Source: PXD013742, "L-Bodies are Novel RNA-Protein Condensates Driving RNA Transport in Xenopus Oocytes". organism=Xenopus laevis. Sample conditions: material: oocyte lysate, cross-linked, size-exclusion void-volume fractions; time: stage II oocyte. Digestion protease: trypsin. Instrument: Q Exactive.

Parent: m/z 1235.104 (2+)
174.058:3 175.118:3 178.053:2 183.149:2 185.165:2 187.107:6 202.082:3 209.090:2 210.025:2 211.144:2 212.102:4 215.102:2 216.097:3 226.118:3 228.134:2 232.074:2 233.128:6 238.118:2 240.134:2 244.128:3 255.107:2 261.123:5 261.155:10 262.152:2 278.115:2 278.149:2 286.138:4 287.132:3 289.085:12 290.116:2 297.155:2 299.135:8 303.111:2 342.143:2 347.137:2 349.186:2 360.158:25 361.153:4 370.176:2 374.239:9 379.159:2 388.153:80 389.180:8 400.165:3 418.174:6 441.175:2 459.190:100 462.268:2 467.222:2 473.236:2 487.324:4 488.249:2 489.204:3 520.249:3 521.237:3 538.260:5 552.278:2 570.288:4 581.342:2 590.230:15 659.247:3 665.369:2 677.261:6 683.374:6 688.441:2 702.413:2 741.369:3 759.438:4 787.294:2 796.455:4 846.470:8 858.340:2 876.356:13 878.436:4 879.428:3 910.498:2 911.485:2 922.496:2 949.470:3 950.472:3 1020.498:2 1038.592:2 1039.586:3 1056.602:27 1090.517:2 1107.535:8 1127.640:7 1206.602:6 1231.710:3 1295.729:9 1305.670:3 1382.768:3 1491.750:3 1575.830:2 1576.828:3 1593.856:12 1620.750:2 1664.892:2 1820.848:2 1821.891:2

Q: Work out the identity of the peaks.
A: 261.155 is y2 +NK | 374.239 is y3 +L | 487.324 is y4 +I | 702.413 is y6 +SQ | 759.438 is y7 +G | 846.470 is y8 +S | 1056.602 is y10 +PL | 1127.640 is y11 +A | 1295.729 is y13 +PA | 1382.768 is y14 +S | 1593.856 is y16 +PN | 1664.892 is y17 +A | 174.058 is b1 +(+42.01)-M | 289.085 is b2 +D | 388.153 is b3 +V | 459.190 is b4 +A | 590.230 is b5 +M | 677.261 is b6 +S | 876.356 is b8 +QA | 244.128 is y2-NH3 | 1038.592 is y10-H2O | 683.374 is y14-NH3++ | 1576.828 is y16-NH3 | 441.175 is b4-H2O | 659.247 is b6-H2O | 858.340 is b8-H2O | 360.158 is a3 | 183.149 is PL-CO internal | 187.107 is DV-CO internal | 202.082 is NS internal | 211.144 is PL internal | 212.102 is PN internal | 215.102 is DV internal | 216.097 is SQ internal | 228.134 is LN internal | 240.134 is PAA internal | 286.138 is DVA internal | 287.132 is SQA internal | 290.116 is AMS internal | 297.155 is QAP internal | 299.135 is PNS internal | 347.137 is MSQ internal | 418.174 is AMSQ internal | 467.222 is PNSPA internal | 538.260 is PNSPAA internal | 570.288 is PLSGSQ internal

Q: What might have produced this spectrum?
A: (+42.01)-MDVAMSQAPNSPAAPLSGSQILNK [very strong, 99%]

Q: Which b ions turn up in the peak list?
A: b1, b2, b3, b4, b5, b6 and b8.

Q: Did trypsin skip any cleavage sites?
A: Count: 0.

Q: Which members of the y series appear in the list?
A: y2, y3, y4, y6, y7, y8, y10, y11, y13, y14, y16 and y17.

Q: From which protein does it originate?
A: Double-stranded RNA-binding protein Staufen homolog 1 (stau1.S, A0A8J1LZT1), residues 1 to 24; it is shared, with other genes numbering 1.